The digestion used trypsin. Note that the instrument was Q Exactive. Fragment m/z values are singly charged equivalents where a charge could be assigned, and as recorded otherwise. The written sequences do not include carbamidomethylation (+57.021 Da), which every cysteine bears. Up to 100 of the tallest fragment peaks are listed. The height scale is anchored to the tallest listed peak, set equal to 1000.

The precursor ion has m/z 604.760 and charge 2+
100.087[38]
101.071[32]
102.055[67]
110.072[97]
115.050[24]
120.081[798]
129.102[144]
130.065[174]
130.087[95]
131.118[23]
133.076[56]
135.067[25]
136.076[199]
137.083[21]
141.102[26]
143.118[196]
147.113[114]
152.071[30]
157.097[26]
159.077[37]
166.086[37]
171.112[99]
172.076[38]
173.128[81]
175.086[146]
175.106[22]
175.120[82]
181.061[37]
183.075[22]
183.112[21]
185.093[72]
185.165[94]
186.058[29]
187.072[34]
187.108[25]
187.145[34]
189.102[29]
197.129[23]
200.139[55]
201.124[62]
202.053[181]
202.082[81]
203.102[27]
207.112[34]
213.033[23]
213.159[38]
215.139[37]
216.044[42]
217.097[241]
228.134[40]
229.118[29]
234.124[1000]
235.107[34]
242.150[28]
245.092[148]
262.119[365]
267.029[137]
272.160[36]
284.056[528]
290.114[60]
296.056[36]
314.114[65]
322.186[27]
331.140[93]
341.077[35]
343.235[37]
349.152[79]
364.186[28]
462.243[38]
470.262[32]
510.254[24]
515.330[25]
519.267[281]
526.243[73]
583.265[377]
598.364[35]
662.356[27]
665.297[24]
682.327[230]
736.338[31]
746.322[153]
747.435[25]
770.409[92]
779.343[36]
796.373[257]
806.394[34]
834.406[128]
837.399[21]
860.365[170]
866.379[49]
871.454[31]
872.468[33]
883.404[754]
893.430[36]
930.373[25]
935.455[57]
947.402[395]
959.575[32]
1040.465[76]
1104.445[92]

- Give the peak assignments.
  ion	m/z
imm. F	120.081
imm. Y	136.076
y1	166.086
a2	234.124
b2-NH3	245.092
b2	262.119
y2	322.186
b3-H2O	331.140
b3	349.152
y4-CH4SO	462.243
y5-CH4SO	519.267
y4	526.243
y5	583.265
y6-CH4SO	682.327
y6	746.322
y7-CH4SO	796.373
y7	860.365
y8-CH4SO	883.404
y8-NH3	930.373
y8	947.402

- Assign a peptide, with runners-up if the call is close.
  1. NFSNYGGM(ox)RF | 99%

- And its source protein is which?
  Crystallin, gamma M2d6 (crygm2d6, A0A8M1MZY8), residues 155 to 164; number of other genes with the same peptide: 12.

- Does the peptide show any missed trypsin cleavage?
  The chain stayed uncut after R9, which makes 1.

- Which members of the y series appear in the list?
  y1, y2, y4, y5, y6, y7 and y8.